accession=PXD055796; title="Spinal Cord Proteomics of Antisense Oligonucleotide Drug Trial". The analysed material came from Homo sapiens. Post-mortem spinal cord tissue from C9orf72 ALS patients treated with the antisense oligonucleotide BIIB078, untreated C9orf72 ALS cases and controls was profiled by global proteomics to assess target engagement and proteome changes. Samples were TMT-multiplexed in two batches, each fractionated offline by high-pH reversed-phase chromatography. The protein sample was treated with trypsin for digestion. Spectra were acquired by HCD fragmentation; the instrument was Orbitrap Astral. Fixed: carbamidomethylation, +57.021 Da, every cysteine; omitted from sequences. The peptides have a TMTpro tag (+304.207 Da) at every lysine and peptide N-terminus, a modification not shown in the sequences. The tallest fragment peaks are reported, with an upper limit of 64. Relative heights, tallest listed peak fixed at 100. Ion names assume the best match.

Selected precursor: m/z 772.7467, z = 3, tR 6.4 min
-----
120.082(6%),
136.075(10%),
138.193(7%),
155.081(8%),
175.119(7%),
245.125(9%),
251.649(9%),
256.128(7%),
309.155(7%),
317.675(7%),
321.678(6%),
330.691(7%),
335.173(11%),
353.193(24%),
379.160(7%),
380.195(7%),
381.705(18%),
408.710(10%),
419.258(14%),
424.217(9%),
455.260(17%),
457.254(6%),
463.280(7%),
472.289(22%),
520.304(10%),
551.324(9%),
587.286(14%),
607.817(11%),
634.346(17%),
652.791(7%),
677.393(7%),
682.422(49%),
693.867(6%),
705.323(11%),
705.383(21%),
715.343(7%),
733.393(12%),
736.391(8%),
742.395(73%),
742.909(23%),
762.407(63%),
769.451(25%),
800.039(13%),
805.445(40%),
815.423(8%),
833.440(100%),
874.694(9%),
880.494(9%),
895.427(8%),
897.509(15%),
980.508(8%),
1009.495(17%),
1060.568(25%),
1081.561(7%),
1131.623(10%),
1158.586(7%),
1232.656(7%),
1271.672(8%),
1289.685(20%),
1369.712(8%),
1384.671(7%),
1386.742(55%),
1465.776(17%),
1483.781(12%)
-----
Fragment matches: 175.119 is y1 +R; 472.289 is y4 +PLS; 682.422 is y6 +PL; 769.451 is y7 +S; 897.509 is y8 +Q; 1060.568 is y9 +Y; 1131.623 is y10 +A; 1232.656 is y11 +T; 1289.685 is y12 +G; 1386.742 is y13 +P; 693.867 is y13^2+; 1483.781 is y14 +P; 742.395 is y14^2+; 419.258 is b1 +N; 520.304 is b2 +T; 634.346 is b3 +N; 705.383 is b4 +A; 762.407 is b5 +G; 833.440 is b6 +A; 245.125 is y2-NH3; 455.260 is y4-NH3; 880.494 is y8-NH3; 1271.672 is y12-H2O; 1369.712 is y13-NH3; 1465.776 is y14-H2O; 733.393 is y14-H2O^2+; 815.423 is b6-H2O; 805.445 is a6; 155.081 is internal-PG; 256.128 is internal-PGT; 379.160 is internal-YQS; 424.217 is internal-PPGTA; 136.075 is Y immonium
Proposed peptide: NTNAGAPPGTAYQSPLPLSR [high]
Modified residues: only the fixed ones | Monoisotopic mass: 2315.2194 Da | Explained intensity: 70% | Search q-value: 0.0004